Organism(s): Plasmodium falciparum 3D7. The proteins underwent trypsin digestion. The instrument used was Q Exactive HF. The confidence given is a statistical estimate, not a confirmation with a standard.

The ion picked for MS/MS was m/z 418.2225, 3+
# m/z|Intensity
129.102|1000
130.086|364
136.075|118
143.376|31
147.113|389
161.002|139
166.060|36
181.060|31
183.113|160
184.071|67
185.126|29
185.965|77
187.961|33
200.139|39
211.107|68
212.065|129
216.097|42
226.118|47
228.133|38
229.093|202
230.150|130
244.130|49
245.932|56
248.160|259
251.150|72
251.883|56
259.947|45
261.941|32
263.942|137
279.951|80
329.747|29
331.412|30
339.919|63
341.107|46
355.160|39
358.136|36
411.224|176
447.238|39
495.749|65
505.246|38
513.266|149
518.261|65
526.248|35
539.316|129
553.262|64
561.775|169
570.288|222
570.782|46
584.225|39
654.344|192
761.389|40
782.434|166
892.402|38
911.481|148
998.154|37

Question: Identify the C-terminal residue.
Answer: Lysine, written K.

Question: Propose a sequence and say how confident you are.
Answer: LNNEKDKYTK [0.99]

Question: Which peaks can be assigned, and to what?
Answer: 147.113: y1; 248.160: y2; 411.224: y3; 539.316: y4; 654.344: y5; 782.434: y6; 911.481: y7; 513.266: y8(2+); 570.288: y9(2+); 228.133: b2; 129.102: y1-H2O; 130.086: y1-NH3; 230.150: y2-H2O; 447.238: y7-H2O(2+); 561.775: y9-NH3(2+); 211.107: b2-NH3; 200.139: a2; 229.093: int(NN); 244.130: int(KD); 358.136: int(NNE); 136.075: immonium Y

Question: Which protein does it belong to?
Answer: ER membrane protein complex subunit 1 (PF3D7_0811200, Q8IAU7), residues 569 to 578.

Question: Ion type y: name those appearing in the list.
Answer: y1, y2, y3, y4, y5, y6, y7, y8 and y9.

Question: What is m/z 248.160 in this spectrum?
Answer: m/z 248.160 is y2: the last 2 residues (TK), charge 1+.

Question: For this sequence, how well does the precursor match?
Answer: The theoretical value, m/z 418.2226, yields a relative error of -0.2 ppm.